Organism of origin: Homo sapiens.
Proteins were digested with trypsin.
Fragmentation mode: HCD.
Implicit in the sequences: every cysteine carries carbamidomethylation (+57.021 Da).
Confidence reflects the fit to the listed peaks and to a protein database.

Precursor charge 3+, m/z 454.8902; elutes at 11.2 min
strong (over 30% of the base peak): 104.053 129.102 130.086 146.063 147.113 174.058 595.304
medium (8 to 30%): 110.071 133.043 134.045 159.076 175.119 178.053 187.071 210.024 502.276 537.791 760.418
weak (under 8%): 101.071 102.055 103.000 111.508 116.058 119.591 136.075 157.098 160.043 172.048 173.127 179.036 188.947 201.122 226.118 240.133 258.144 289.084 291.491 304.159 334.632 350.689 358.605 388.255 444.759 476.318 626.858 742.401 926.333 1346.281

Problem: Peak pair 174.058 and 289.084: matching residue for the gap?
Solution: Here the gap is 115.026, a match for aspartate (D) with its residue mass of 115.027.

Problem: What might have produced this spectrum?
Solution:
* (ac)-MDADKEKDLQK - confident, 99%

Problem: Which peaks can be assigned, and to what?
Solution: 147.113 (y1), 388.255 (y3), 760.418 (y6), 444.759 (y7²⁺), 502.276 (y8²⁺), 537.791 (y9²⁺), 595.304 (y10²⁺), 174.058 (b1), 289.084 (b2), 129.102 (y1-H2O), 130.086 (y1-NH3), 258.144 (y2-NH3), 742.401 (y6-H2O), 146.063 (a1), 159.076 (internal DA-CO), 187.071 (internal DA), 101.071 (Imm-Q), 102.055 (Imm-E), 104.053 (Imm-M)

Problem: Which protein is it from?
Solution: Tetratricopeptide repeat protein 12 (TTC12, Q9H892), residues 1 to 11.

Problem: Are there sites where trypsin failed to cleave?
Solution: Yes, 2; the enzyme did not cut after K5 and K7.